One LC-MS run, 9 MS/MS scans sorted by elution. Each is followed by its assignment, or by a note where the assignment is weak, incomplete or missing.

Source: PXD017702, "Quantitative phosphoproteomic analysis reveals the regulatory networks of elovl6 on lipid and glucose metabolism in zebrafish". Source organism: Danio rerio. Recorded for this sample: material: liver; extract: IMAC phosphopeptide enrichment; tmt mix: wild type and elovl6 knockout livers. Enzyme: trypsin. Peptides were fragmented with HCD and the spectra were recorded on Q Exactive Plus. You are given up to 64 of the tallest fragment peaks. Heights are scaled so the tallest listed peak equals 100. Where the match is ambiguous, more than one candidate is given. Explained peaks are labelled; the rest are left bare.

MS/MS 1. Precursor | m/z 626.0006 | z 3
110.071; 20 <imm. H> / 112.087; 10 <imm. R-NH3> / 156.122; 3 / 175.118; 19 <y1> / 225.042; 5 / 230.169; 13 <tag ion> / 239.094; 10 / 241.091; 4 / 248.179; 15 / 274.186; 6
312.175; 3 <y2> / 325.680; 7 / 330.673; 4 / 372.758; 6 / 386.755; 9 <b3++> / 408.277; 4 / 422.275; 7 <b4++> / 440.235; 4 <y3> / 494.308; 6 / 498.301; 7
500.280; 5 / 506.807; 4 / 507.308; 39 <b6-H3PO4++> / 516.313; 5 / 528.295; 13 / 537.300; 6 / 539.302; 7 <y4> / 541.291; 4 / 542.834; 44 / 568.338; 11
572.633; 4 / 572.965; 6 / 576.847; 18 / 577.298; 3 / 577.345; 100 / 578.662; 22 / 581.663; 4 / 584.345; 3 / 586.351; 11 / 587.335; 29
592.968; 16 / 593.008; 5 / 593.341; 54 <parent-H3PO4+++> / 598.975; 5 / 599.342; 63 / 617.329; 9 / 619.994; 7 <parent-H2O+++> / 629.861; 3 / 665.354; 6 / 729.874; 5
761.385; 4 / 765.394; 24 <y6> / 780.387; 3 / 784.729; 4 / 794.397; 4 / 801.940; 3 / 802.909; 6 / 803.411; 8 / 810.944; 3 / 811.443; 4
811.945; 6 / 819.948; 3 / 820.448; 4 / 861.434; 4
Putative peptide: (tmt)-K(tmt)GQATS(ph)PEVQHR - high, 95%
Bond coverage: 7 of 11
Residues whose order the peaks leave open: K1-Q3, T5-S6, P7-E8

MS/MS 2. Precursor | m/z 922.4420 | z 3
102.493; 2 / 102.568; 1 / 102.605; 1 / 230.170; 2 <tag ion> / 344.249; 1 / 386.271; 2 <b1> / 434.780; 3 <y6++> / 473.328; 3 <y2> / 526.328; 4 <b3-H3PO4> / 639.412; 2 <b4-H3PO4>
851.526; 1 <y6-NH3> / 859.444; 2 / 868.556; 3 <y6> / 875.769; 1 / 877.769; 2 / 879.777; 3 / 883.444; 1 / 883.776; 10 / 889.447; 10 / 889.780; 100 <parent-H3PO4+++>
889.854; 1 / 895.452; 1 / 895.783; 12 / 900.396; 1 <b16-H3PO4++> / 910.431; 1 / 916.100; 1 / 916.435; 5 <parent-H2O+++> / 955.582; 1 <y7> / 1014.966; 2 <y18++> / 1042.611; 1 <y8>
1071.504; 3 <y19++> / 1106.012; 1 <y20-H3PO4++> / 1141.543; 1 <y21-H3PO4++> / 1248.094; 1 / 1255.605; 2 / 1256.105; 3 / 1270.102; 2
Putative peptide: (tmt)-RAS(ph)IGSSSSSSSC(cam)C(cam)SSPAARPK(tmt) - moderate, 75%

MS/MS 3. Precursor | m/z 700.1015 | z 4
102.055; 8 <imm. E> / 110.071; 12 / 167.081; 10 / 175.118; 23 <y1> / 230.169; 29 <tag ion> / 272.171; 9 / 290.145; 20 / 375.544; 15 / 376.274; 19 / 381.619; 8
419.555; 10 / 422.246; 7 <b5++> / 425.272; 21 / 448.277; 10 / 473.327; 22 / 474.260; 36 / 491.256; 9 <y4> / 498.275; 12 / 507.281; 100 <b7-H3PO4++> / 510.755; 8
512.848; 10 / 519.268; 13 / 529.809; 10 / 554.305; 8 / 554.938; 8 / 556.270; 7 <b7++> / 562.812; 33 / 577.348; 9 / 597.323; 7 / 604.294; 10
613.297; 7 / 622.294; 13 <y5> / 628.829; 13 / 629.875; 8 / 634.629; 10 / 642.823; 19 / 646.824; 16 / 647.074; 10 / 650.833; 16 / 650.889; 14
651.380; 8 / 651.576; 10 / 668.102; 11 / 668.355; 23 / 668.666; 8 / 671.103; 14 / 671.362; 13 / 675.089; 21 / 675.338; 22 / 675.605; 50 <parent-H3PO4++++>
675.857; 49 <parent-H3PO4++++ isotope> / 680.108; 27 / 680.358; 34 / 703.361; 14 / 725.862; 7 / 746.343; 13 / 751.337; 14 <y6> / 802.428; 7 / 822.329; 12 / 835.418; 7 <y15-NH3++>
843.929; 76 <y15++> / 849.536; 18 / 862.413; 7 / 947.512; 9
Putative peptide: (tmt)-LQTDRST(ph)PPRQSVSAIEMTSQR - moderate, 70%; alternatively (tmt)-LQTDRS(ph)TPPRQSVSAIEMTSQR - very low, 15%
Too few site-determining ions to place the modification firmly.

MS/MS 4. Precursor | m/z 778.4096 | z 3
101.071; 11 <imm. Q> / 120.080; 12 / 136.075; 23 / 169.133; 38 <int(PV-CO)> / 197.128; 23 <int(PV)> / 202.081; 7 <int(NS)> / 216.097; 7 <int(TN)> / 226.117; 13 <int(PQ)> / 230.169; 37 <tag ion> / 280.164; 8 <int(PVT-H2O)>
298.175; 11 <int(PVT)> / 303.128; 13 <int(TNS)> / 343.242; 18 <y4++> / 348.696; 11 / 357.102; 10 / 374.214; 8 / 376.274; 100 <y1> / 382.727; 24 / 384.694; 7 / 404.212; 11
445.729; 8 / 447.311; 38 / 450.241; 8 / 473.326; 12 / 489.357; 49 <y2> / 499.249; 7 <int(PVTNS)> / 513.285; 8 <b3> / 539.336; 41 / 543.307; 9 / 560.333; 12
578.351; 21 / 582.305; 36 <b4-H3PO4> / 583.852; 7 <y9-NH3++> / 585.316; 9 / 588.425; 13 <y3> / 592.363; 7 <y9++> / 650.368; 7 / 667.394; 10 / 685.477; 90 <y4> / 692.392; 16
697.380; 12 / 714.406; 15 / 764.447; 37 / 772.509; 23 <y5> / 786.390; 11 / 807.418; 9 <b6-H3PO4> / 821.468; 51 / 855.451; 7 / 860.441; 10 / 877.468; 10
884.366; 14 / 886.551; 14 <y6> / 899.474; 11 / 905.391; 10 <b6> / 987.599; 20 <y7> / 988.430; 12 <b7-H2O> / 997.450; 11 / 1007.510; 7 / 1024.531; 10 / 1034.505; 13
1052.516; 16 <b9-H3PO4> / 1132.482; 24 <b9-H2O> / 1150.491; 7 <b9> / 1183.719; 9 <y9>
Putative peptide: (tmt)-GPES(ph)PQTGSPVTNSPVLK(tmt) - very high, 99%
Bond coverage: 10 of 17
Residues whose order the peaks leave open: G1-E3, S4-Q6, T7-S9, P10-V11

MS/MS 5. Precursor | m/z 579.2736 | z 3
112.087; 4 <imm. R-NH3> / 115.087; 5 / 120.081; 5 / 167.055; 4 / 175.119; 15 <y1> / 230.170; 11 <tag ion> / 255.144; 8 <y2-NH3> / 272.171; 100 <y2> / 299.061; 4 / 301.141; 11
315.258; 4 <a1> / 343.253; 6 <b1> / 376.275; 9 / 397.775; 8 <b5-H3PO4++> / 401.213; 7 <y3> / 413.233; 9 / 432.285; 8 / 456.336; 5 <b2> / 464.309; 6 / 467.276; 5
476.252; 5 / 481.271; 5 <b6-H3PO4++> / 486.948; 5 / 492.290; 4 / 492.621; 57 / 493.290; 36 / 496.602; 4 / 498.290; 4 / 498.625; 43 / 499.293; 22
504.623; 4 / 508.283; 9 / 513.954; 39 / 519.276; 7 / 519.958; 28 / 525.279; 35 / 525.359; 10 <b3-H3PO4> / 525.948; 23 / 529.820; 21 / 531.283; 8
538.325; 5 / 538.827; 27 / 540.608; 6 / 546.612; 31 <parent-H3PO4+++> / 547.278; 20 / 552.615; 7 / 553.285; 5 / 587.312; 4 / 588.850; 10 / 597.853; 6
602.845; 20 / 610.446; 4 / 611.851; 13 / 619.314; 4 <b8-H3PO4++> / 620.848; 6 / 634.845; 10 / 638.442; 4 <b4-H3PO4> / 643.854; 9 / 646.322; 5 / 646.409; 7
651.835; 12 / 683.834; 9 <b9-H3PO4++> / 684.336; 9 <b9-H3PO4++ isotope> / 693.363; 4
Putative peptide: (tmt)-LLS(ph)LRS(ph)M(ox)EEPR - very high, 99%
Bond coverage: 5 of 10
Residues whose order the peaks leave open: S3-E8

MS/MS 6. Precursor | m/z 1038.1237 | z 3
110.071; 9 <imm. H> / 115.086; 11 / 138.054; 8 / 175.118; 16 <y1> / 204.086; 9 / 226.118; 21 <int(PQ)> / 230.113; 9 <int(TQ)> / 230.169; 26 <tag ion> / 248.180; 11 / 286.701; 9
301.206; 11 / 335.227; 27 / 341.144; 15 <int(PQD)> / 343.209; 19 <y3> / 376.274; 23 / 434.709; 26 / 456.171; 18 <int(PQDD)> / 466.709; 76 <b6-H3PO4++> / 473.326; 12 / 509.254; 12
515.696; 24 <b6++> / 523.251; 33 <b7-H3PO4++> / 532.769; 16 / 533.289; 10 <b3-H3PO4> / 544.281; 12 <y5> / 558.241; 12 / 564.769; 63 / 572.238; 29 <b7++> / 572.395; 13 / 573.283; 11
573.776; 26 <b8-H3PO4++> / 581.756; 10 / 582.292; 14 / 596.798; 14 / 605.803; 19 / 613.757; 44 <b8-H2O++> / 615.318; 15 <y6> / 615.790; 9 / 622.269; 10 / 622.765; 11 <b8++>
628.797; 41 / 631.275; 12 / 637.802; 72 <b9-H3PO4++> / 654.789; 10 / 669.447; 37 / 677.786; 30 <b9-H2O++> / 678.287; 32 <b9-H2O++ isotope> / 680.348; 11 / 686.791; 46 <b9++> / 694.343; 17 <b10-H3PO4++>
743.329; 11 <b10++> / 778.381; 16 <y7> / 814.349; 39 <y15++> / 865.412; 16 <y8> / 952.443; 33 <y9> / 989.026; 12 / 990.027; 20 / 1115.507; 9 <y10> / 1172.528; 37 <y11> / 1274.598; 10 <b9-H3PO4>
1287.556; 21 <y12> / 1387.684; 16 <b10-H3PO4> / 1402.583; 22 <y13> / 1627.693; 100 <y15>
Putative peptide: (tmt)-S(ph)FSM(ox)HDLTQIPQDDGYSSYASNPAR - moderate, 80%; alternatively (tmt)-SFS(ph)M(ox)HDLTQIPQDDGYSSYASNPAR - very low, 15%
Too few site-determining ions to place the modification firmly.

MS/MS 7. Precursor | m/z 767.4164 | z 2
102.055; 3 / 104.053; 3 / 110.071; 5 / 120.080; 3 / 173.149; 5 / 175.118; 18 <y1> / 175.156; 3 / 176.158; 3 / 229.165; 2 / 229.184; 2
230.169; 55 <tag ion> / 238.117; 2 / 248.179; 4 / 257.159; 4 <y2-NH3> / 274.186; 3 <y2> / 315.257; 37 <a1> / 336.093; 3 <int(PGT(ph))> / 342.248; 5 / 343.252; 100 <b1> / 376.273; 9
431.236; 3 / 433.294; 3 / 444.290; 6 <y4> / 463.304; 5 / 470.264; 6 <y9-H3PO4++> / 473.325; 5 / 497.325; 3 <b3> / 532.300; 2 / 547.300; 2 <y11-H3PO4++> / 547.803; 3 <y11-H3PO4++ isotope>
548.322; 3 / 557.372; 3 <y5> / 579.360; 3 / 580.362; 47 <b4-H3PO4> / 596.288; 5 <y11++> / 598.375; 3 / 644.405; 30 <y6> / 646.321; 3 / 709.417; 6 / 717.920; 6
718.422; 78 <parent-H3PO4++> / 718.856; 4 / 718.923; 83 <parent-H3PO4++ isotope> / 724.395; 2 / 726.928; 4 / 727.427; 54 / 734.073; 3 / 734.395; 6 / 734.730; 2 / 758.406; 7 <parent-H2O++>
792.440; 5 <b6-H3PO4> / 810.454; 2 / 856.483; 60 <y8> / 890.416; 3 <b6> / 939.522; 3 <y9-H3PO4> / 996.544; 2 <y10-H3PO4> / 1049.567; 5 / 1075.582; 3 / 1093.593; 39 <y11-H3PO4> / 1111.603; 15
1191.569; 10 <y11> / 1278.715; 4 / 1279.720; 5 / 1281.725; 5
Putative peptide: (tmt)-LPGT(ph)PDSIAVVR - very high, 99%
Bond coverage: 8 of 11
Residues whose order the peaks leave open: P2-G3, P5-D6, A9-V10

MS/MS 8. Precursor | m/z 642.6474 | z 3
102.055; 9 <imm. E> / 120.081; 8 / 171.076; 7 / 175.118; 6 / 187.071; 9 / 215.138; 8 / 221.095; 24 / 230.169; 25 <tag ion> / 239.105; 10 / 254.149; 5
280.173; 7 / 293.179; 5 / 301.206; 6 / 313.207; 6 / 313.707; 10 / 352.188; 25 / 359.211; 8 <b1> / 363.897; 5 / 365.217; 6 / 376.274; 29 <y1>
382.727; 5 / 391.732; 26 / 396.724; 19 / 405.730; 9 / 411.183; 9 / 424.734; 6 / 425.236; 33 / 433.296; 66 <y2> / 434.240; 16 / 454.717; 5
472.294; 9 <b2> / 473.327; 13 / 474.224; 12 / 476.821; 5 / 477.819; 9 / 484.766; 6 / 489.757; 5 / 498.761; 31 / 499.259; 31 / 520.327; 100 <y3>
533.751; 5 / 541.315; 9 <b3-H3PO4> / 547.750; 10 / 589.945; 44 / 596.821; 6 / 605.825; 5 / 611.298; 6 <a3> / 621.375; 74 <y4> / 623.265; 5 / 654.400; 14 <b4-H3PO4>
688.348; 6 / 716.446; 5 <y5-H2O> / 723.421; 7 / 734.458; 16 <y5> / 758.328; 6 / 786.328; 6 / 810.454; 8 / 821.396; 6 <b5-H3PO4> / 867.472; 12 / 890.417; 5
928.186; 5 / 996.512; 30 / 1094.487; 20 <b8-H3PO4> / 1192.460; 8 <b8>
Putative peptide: (tmt)-ELS(ph)LS(ph)SGELTSGK(tmt) - moderate, 70%; alternatively (tmt)-ELS(ph)LSS(ph)GELTSGK(tmt) - very low, 25%
Too few site-determining ions to place the modification firmly.

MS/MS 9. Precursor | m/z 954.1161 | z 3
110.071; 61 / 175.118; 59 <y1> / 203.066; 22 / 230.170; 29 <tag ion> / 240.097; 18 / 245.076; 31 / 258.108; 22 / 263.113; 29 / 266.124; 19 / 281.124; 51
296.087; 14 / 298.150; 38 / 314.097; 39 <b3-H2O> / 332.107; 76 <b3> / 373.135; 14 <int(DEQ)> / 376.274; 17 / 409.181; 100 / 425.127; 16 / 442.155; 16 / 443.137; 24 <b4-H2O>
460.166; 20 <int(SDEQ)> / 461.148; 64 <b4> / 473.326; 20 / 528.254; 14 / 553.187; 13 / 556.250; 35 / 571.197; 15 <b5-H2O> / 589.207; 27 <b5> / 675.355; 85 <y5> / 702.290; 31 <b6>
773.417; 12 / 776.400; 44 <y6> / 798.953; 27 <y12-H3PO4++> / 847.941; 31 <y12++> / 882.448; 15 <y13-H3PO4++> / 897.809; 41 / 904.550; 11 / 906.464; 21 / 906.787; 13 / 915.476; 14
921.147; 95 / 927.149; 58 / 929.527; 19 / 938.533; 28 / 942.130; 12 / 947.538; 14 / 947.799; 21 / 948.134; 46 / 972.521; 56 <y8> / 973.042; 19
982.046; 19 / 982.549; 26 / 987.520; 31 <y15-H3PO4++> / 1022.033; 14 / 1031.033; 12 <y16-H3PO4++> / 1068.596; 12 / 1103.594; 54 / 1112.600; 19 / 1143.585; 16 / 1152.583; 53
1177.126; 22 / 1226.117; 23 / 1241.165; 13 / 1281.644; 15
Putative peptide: (ac)-SSDEQLSPLS(ph)PK(tmt)TS(ph)PVTPFQQR - high, 90%; alternatively (ac)-SSDEQLSPLS(ph)PK(tmt)T(ph)SPVTPFQQR - very low, 5%
Too few site-determining ions to place the modification firmly.
Bond coverage: 9 of 21
Residues whose order the peaks leave open: S1-D3, S7-S10, P11-S14, P15-V16, P18-Q21